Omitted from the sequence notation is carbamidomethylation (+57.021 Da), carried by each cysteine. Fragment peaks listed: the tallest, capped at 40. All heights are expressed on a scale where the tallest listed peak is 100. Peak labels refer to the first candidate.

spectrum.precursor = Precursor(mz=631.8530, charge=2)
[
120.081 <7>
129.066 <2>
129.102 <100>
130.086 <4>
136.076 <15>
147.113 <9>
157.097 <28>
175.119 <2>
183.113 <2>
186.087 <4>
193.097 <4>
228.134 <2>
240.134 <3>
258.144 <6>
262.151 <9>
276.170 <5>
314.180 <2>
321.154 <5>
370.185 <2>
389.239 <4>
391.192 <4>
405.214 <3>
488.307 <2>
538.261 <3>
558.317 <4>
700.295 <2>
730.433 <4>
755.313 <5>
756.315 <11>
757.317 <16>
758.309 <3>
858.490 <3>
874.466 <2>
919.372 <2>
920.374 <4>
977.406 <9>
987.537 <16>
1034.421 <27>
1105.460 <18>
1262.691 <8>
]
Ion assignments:
147.113	y1+
389.239	y3+
488.307	y4+
730.433	y6+
858.490	y7+
558.317	y9++
276.170	b2+
405.214	b3+
874.466	b7+
129.102	y1-H2O+
130.086	y1-NH3+
258.144	y2-H2O+
1262.691	parent+
120.081	immonium F
Sequences that fit:
  FKEQLEVIEK, probability 99%
Formula: C58H95N13O18 | Monoisotopic mass: 1261.6918 Da | Bond coverage: 7 of 9 | Source protein: Luciferase-like monooxygenase family protein (NVIE_015060, A0A060HKE5) | Location: 129-138 | Organism: Nitrososphaera viennensis | Measured neutral mass: 1261.691 Da

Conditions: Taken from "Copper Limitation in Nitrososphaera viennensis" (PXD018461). Taxonomy: Nitrososphaera viennensis EN76. Sample details: strain: EN76; material: cells; treatment: copper limitation (TETA chelator); time: 13 days; extract: TRIzol protein extract. Digestion was done with trypsin. Spectra from Q Exactive Plus. Fragments with a clear isotope pattern were recalculated as singly charged ions.